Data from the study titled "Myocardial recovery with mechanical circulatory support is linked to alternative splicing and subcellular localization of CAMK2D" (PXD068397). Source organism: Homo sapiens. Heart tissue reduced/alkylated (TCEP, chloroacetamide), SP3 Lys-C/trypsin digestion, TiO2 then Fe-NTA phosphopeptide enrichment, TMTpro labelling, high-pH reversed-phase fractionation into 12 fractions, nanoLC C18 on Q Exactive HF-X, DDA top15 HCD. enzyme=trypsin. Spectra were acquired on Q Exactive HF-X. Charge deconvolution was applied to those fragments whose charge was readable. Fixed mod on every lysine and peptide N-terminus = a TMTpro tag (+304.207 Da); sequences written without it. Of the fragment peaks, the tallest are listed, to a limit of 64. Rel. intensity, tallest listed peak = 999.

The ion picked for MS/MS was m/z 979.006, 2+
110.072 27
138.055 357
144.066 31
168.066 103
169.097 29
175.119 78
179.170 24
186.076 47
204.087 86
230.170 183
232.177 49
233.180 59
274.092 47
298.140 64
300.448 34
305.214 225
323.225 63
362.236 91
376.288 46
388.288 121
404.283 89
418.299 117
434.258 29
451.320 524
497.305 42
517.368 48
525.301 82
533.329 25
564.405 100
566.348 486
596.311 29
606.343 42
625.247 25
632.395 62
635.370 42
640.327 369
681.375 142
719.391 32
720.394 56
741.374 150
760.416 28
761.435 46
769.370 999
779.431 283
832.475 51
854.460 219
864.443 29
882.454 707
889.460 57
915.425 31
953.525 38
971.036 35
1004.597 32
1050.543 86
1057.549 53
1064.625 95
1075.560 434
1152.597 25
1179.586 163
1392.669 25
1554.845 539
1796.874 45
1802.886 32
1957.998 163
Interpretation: GYDEIPAEPN(+0.98)DK [0.99]
PTMs: deamidation on N10; Monoisotopic mass: 1955.9973 Da; Intensity explained: 59%; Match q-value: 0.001; Organism: Homo sapiens; Residues whose order the peaks leave open: P6-A7
Marked peaks: int. PA 169.097; int. PAE 298.140; whole tag 305.214; b1 362.236; y1 451.320; a2 497.305; b2 525.301; y2 566.348; int. PAEPN(+0.98)D 625.247; b3 640.327; y3 681.375; a4 741.374; y4-H2O 760.416; b4 769.370; a5 854.460; b5-H2O 864.443; b5 882.454; y5-H2O 889.460; b7 1050.543; y7-H2O 1057.549; y7 1075.560; b8 1179.586